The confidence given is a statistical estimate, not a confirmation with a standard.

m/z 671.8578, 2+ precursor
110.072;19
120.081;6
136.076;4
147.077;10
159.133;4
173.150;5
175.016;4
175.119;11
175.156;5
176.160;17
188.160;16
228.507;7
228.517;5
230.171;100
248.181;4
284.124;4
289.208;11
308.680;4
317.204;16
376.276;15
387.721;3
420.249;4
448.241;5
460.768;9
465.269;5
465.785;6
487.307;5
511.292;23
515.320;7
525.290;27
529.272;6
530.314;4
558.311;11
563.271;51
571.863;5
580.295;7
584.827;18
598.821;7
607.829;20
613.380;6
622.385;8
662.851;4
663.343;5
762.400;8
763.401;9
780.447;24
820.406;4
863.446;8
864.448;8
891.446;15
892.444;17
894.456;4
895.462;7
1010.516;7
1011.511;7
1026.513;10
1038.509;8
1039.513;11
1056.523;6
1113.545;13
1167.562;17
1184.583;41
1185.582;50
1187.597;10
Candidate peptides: {"[TMT6plex]-SMDK[TMT6plex]EFQ": "good, 95%"}
Mods: a TMT 6/10/11-plex tag on the N-terminus and a TMT 6/10/11-plex tag on K4
Formula: C53[13C]8H97N11[15N]2O18S
Monoisotopic mass: 1341.7004 Da
Backbone bonds with an ion: 6 of 6
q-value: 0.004
Protein's organism: Saccharomyces cerevisiae
Neutral mass: 1341.701 Da
Peptide ends: one end was not made by the enzyme
Residues whose order the peaks leave open: none
Marked peaks: Imm-F (120.081), y1 (147.077), whole tag (230.171), a1 (289.208), b1 (317.204), a2 (420.249), b2 (448.241), b4++ (460.768), b5++ (525.290), b3 (563.271), b6++ (598.821), parent-H2O++ (662.851), parent-NH3++ (663.343), y4 (780.447), y6 (1026.513)

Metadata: Species sampled: Saccharomyces cerevisiae. Sample conditions: strain: BY4743 (diploid); material: isolated nuclei. Proteins were digested with trypsin. Instrument for these spectra: Q Exactive.